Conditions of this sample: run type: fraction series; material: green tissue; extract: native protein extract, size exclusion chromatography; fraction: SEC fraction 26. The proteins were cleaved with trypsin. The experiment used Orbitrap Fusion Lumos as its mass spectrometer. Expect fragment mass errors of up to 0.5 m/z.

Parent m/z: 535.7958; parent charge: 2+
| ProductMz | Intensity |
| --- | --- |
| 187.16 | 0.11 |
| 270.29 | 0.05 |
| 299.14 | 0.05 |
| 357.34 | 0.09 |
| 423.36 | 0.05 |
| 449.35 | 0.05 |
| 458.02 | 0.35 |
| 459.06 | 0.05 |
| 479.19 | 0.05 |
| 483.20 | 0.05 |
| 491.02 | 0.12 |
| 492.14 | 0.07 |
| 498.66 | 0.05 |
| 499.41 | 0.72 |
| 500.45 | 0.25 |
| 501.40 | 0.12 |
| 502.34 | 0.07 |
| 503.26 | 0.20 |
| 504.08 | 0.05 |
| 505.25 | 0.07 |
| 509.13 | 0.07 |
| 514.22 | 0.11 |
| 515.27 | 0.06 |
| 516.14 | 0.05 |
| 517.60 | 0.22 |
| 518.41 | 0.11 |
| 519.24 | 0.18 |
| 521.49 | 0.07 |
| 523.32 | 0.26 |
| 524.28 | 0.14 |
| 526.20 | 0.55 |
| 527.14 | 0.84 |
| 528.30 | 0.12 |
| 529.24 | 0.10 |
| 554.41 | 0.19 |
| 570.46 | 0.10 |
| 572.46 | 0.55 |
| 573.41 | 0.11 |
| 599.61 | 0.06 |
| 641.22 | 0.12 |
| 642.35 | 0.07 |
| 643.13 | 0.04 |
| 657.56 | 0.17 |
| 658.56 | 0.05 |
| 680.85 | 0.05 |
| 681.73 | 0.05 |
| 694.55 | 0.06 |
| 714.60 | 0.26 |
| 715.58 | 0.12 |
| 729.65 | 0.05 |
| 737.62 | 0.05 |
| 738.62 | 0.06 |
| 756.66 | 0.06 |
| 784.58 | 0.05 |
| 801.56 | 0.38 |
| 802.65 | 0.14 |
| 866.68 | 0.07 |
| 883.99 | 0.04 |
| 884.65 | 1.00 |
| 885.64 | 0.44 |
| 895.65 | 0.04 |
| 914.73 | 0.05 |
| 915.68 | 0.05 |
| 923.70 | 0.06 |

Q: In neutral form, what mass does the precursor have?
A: 1069.577 Da, from (m/z − 1.00728) × 2.

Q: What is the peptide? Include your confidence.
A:
- GVISGSAPSKPA [0.99]

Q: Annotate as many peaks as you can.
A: 884.65 = b10+ | 527.14 = p-H2O++ | 499.41 = y5+ | 572.46 = b7+ | 885.64 = b10+ M+1 | 801.56 = y9+ | 458.02 = y10++ | 714.60 = y8+ | 500.45 = y5+ M+1 | 554.41 = b7-H2O+ | 657.56 = y7+ | 802.65 = y9+ M+1 | 715.58 = y8+ M+1 | 187.16 = y2+ | 573.41 = b7+ M+1 | 570.46 = y6+ | 357.34 = b4+ | 866.68 = b10-H2O+ | 756.66 = b9+ | 270.29 = b3+ | 914.73 = y10+ | 658.56 = y7+ M+1 | 784.58 = y9-NH3+

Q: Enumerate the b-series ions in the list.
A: b3, b4, b7, b9 and b10.

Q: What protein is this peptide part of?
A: Agglutinin domain-containing protein (SELMODRAFT_431850, D8TE00), residues 302 to 313.

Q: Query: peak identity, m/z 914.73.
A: The identity of the m/z 914.73 peak is y10+: the last 10 residues (ISGSAPSKPA), charge 1+.

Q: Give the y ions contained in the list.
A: y2, y5, y6, y7, y8, y9 and y10.